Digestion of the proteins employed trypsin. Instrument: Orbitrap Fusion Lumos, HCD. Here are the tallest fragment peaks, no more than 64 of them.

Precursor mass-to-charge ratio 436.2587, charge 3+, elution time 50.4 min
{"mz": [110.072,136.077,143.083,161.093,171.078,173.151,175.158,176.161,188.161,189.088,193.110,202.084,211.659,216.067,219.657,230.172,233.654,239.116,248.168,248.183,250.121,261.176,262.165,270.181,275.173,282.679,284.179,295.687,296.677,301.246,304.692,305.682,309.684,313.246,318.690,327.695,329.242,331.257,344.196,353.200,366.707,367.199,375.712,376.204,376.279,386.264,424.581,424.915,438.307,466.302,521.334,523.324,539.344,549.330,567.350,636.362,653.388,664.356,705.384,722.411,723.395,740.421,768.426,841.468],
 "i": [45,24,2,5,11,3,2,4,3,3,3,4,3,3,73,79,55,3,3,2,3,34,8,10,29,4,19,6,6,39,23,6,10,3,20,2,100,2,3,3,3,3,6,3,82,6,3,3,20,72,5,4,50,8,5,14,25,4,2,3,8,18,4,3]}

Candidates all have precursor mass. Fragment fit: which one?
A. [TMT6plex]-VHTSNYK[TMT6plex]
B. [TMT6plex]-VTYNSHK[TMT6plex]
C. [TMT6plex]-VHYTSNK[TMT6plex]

A = [TMT6plex]-VHTSNYK[TMT6plex].

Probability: 0.99
Labelled peaks: 110.072 -> Imm-H; 136.077 -> Imm-Y; 161.093 -> internal-TS-CO; 171.078 -> internal-TS-H2O; 189.088 -> internal-TS; 202.084 -> internal-SN; 230.172 -> whole tag; 233.654 -> b2(2+); 239.116 -> internal-HT; 275.173 -> b3-H2O(2+); 284.179 -> b3(2+); 301.246 -> a1; 318.690 -> b4-H2O(2+); 327.695 -> b4(2+); 329.242 -> b1; 375.712 -> b5-H2O(2+); 376.204 -> b5-NH3(2+); 376.279 -> y1; 438.307 -> a2; 466.302 -> b2; 521.334 -> y2-H2O; 539.344 -> y2; 567.350 -> b3; 653.388 -> y3; 722.411 -> y4-H2O; 723.395 -> y4-NH3; 740.421 -> y4; 768.426 -> b5; 841.468 -> y5